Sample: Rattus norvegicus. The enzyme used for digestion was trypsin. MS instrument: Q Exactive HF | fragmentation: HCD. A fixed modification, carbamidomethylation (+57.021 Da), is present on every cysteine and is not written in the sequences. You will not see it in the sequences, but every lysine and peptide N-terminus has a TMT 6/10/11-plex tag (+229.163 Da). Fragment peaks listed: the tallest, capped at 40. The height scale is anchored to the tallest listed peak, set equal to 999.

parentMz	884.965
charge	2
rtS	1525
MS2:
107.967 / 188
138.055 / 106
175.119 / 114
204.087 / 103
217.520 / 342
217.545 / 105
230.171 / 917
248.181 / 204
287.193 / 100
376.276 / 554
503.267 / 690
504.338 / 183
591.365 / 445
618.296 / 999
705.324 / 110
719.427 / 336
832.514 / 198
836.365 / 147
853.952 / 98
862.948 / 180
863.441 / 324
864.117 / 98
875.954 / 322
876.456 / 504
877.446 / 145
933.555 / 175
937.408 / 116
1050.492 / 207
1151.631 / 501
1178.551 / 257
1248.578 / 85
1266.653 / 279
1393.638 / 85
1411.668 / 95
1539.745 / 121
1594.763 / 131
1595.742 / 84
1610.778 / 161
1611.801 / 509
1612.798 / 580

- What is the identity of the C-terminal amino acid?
  Lysine, symbol K.

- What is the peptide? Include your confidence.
  - GTDDSMTLQSQK: confident, 99%

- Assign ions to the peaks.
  {"230.171": "cleaved tag", "287.193": "b1", "376.276": "y1", "503.267": "b3", "504.338": "y2", "591.365": "y3", "618.296": "b4", "705.324": "b5", "719.427": "y4", "832.514": "y5", "836.365": "b6", "875.954": "p-H2O++", "876.456": "p-NH3++", "933.555": "y6", "937.408": "b7", "1050.492": "b8", "1151.631": "y8", "1178.551": "b9", "1248.578": "b10-NH3", "1266.653": "y9", "1393.638": "b11"}

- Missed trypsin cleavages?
  No, none.

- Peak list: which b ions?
  b1, b3, b4, b5, b6, b7, b8, b9 and b11.

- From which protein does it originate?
  18 kDa Sin3-associated polypeptide (Sap18, A0ABK0LBN4), residues 136 to 147; the same sequence is also encoded elsewhere (other genes: 1).

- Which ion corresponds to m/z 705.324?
  The signal at m/z 705.324 is annotated b5: the first 5 residues (GTDDS), charge 1+.